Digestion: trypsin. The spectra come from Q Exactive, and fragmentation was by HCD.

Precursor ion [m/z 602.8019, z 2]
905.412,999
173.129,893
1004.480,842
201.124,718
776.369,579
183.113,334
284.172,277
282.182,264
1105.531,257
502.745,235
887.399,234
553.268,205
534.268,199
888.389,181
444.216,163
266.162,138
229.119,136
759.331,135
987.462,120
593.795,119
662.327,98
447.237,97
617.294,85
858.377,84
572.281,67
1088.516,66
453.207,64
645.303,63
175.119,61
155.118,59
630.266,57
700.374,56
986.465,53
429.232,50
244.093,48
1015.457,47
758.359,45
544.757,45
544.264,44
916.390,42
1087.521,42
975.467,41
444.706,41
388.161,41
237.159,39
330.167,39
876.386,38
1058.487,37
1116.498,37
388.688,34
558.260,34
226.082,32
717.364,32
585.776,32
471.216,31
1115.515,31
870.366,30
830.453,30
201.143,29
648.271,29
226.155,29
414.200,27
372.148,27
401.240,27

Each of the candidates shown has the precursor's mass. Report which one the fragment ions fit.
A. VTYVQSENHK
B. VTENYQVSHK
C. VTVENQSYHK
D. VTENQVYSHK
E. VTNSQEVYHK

Choose C, VTVENQSYHK. Looking at matched b and y ions, we get 7 for A, 9 for B, 15 for C, 10 for D and 9 for E.

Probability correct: 0.99
Ions assigned:
y2 284.172
y3 447.237
y4 534.268
y5 662.327
y6 776.369
y6++ 388.688
y7 905.412
y7++ 453.207
y8 1004.480
y8++ 502.745
y9 1105.531
y9++ 553.268
b2 201.124
b4 429.232
b9 1058.487
y2-H2O 266.162
y5-NH3 645.303
y7-H2O 887.399
y7-NH3 888.389
y8-H2O 986.465
y8-NH3 987.462
y9-H2O 1087.521
y9-H2O++ 544.264
y9-NH3++ 544.757
b2-H2O 183.113
b3-H2O 282.182
a2 173.129
a4 401.240
p-H2O++ 593.795
EN-H2O internal 226.082
VE internal 229.119
EN internal 244.093
TVE internal 330.167
ENQ internal 372.148
SYH internal 388.161